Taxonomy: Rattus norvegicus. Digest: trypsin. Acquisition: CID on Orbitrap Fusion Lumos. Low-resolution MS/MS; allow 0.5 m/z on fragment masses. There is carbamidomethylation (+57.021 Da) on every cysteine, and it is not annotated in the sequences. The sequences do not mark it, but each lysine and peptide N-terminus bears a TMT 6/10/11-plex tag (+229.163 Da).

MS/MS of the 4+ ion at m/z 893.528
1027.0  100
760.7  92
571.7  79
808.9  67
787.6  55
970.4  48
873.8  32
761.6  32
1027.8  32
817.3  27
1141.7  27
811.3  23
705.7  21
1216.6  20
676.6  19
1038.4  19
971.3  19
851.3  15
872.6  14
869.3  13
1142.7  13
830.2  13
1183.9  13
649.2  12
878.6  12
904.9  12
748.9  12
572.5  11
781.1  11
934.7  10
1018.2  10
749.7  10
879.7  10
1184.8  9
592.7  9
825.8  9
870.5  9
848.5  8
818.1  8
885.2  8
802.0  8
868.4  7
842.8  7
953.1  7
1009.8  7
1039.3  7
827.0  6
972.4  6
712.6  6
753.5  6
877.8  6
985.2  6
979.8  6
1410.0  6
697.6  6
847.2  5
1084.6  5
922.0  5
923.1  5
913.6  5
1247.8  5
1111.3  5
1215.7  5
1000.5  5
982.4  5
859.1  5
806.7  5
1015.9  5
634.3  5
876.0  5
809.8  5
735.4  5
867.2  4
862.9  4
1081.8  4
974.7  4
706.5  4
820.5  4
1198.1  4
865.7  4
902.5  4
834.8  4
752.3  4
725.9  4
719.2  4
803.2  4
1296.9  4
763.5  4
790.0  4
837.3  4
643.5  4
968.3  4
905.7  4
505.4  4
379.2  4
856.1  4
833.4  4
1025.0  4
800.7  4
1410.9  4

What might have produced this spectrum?
LTADDLLLVLISGGGSALLPAPIPPVTLEEK
Chance of being right: 99%

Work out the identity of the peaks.
505.4: y2 | 571.7: y8^2 | 676.6: y10^2 | 705.7: b11^2 | 760.7: y12^2 | 817.3: y13^2 | 825.8: b15-H2O^2 | 848.5: y5 | 869.3: b16-H2O^2 | 873.8: y14^2 | 970.4: b18^2 | 1009.8: y18^2 | 1027.0: b19^2 | 1038.4: y19^2 | 1081.8: y20^2 | 1084.6: b8 | 1141.7: y8 | 1142.7: y8+i | 1183.9: b9 | 1184.8: b9+i | 1296.9: b10 | 1410.0: b11 | 1410.9: b11+i

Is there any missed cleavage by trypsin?
Zero.

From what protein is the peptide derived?
Glycerate kinase (Glyctk, Q0VGK3), residues 165 to 195.